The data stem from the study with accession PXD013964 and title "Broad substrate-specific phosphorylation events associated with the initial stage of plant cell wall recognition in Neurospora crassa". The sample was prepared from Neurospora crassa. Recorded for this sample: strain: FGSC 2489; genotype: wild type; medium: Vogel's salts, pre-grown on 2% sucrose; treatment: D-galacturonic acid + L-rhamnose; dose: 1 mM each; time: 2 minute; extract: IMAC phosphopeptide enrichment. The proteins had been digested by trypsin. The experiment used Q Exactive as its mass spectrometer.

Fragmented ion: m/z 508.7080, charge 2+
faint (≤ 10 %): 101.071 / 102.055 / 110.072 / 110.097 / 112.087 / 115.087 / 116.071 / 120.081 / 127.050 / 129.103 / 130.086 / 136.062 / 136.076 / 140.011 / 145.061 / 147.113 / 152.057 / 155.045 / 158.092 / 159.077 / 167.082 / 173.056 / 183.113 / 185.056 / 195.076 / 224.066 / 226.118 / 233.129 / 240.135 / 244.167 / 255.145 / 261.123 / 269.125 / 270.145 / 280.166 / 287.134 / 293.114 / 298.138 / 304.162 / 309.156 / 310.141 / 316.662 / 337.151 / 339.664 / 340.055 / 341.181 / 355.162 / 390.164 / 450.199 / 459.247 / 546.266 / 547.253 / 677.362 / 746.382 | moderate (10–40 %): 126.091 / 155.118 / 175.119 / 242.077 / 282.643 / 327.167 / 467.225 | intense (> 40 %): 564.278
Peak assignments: 175.12 y1 +R | 304.16 y2 +E | 467.23 y3 +Y | 564.28 y4 +P | 282.64 y4²⁺ | 677.36 y5 +L | 173.06 b2 +GD | 340.06 b3 +S[+79.9663] | 158.09 y1-NH3 | 287.13 y2-NH3 | 450.20 y3-NH3 | 546.27 y4-H2O | 547.25 y4-NH3 | 746.38 y6-H3PO4 | 155.05 b2-H2O | 242.08 b3-H3PO4 | 355.16 b4-H3PO4 | 145.06 a2 | 233.13 PY-CO internal | 261.12 PY internal | 293.11 YE internal | 390.16 PYE internal | 102.06 imm E | 112.09 imm R-NH3 | 136.08 imm Y
First choice: GDS[+79.9663]LPYER - 99%
Calculated monoisotopic mass: 1015.4012 Da; Backbone bonds with an ion: 6 of 7; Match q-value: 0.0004; Protein: Class E vacuolar protein-sorting machinery protein HSE1 (NCU06500, Q7RYH5); Residues: 706-713; Neutral mass: 1015.401 Da